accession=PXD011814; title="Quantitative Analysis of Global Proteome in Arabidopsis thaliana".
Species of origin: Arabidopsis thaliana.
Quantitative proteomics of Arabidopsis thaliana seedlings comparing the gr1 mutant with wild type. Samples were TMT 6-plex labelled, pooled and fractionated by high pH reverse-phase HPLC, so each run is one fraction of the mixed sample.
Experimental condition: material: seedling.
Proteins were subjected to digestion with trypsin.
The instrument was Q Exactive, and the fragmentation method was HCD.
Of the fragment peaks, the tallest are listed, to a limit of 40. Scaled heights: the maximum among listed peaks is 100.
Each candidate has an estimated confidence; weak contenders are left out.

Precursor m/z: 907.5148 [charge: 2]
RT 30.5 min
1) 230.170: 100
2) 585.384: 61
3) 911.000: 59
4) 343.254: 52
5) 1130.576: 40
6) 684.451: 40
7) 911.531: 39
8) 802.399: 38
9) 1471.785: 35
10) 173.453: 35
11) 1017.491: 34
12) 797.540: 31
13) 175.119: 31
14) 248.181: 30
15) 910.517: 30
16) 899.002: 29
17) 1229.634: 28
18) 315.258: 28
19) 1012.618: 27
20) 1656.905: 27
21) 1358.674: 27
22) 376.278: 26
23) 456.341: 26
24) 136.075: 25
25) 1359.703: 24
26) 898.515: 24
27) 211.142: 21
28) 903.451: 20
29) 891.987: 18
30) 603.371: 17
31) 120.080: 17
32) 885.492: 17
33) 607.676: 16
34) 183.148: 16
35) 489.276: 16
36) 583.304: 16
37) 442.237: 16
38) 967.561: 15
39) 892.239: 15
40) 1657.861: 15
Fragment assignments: 175.119 y1 +R, 489.276 y4 +SVQ, 802.399 y7 +PSE, 903.451 y8 +T, 1017.491 y9 +N, 1130.576 y10 +L, 1229.634 y11 +V, 1358.674 y12 +E, 1471.785 y13 +L, 343.254 b1 +[TMT6plex]-L, 456.341 b2 +L, 585.384 b3 +E, 684.451 b4 +V, 797.540 b5 +L, 1012.618 b7 +NT, 315.258 a1, 898.515 parent-H2O++, 899.002 parent-NH3++, 230.170 cleaved tag
Suggested sequence: [TMT6plex]-LLEVLNTPSESVQR (99%)
Error: +0.1 ppm
Matched intensity: 58%
Observed mass: 1813.015 Da
Order not fixed by the main ion series: P8-E10, S11-Q13